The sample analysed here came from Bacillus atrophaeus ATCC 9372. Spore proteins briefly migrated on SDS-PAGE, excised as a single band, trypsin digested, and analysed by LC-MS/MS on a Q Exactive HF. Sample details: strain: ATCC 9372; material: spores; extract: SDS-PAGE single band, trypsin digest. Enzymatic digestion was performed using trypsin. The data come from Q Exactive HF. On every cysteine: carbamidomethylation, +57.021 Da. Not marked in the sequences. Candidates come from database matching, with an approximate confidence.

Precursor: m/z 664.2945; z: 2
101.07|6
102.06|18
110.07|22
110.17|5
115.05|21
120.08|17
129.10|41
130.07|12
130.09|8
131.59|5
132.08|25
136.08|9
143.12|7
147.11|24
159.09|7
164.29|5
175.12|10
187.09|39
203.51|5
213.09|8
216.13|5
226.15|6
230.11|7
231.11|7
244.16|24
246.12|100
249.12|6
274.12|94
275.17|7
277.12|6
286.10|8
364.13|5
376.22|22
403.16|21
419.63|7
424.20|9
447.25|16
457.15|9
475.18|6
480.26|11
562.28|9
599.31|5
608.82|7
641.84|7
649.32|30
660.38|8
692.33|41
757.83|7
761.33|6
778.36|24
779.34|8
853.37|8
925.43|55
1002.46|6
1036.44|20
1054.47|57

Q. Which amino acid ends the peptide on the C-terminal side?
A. The residue is lysine (K).

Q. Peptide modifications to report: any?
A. No modifications to list.

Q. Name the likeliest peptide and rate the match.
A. SWEFESDATQK (prob. 99%)

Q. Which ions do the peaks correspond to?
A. Q immonium 101.07; E immonium 102.06; F immonium 120.08; y1-H2O 129.10; y1-NH3 130.09; y1 147.11; W immonium 159.09; int. TQ 230.11; a2 246.12; int. EF-CO 249.12; b2 274.12; y2 275.17; int. EF 277.12; y3 376.22; b3 403.16; y4 447.25; y5 562.28; y6 649.32; y7-NH3 761.33; y7 778.36; y8 925.43; y9 1054.47